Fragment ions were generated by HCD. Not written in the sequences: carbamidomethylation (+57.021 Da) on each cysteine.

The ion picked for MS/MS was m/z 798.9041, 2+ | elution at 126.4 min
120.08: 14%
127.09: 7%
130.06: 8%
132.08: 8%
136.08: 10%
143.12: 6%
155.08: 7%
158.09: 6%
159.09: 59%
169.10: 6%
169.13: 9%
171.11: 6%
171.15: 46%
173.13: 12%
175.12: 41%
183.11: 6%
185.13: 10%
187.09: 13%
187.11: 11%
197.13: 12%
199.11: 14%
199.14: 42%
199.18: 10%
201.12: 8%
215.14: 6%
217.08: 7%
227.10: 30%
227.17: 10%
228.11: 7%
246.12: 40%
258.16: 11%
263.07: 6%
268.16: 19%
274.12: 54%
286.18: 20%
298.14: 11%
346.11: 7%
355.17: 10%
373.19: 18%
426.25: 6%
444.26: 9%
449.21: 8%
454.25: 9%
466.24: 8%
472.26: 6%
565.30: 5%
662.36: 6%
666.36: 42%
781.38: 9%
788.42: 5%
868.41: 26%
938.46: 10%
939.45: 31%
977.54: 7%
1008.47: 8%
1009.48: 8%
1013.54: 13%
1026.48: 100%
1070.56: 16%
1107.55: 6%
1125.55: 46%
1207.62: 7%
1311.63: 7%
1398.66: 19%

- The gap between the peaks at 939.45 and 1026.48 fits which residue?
  The observed gap, 87.03, agrees with the residue mass of serine (S), 87.03.

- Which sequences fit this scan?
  {"VVSWVSASDTVSGFR": "99%"}

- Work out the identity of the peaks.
  Imm-F = 120.08, y1-NH3 = 158.09, Imm-W = 159.09, internal VS-H2O = 169.10, a2 = 171.15, internal TV-CO = 173.13, y1 = 175.12, internal TV-H2O = 183.11, internal VS = 187.11, b2 = 199.14, internal TV = 201.12, internal DT = 217.08, internal SW-CO = 246.12, b3-H2O = 268.16, internal SW = 274.12, b3 = 286.18, internal VSW = 373.19, a4 = 444.26, y4-NH3 = 449.21, b4-H2O = 454.25, y4 = 466.24, b4 = 472.26, y5 = 565.30, y6 = 666.36, y7 = 781.38, y8 = 868.41, y9 = 939.45, y10-H2O = 1008.47, y10-H2O 13C = 1009.48, y10 = 1026.48, y11 = 1125.55, y12 = 1311.63, y13 = 1398.66